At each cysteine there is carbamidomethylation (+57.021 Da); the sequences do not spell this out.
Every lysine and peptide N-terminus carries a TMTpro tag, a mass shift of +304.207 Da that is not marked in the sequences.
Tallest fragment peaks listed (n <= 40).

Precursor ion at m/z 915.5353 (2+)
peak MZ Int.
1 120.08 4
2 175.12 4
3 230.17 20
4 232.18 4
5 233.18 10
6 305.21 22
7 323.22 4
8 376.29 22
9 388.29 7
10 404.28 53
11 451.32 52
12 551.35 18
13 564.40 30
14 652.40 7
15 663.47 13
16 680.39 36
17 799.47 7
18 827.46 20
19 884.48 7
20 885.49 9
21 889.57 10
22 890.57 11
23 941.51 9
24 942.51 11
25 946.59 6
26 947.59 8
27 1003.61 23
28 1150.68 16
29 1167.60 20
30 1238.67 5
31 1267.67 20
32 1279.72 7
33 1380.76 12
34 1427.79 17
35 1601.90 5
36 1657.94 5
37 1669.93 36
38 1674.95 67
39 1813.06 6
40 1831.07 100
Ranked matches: {"VFEFGGPEVLK": "99%"}
Modified residues: only the fixed ones; Elemental formula: C75[13C]14H138N14[15N]4O22; Precursor error: -1.3 ppm; Intensity explained: 51%; Bond coverage: 9 of 10; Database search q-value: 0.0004; Taxon: Python bivittatus; Stretches of unproven order: P7-E8
Peak annotations:
| m/z | ion |
|---|---|
| 120.08 | immonium F |
| 305.21 | cleaved tag |
| 376.29 | a1 |
| 404.28 | b1 |
| 451.32 | y1 |
| 551.35 | b2 |
| 564.40 | y2 |
| 652.40 | a3 |
| 663.47 | y3 |
| 680.39 | b3 |
| 799.47 | a4 |
| 827.46 | b4 |
| 884.48 | b5 |
| 889.57 | y5 |
| 941.51 | b6 |
| 946.59 | y6 |
| 1003.61 | y7 |
| 1150.68 | y8 |
| 1167.60 | b8 |
| 1279.72 | y9 |

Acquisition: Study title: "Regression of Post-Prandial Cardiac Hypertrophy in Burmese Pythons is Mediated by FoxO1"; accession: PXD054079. The sample analysed here came from Python bivittatus. Sample conditions: material: heart ventricle tissue; mixed: pooled feeding timepoints (TMT multiplex). Cleavage enzyme: trypsin. MS instrument: Q Exactive HF-X. Fragment peaks have been charge-reduced to 1+ wherever their charge could be determined.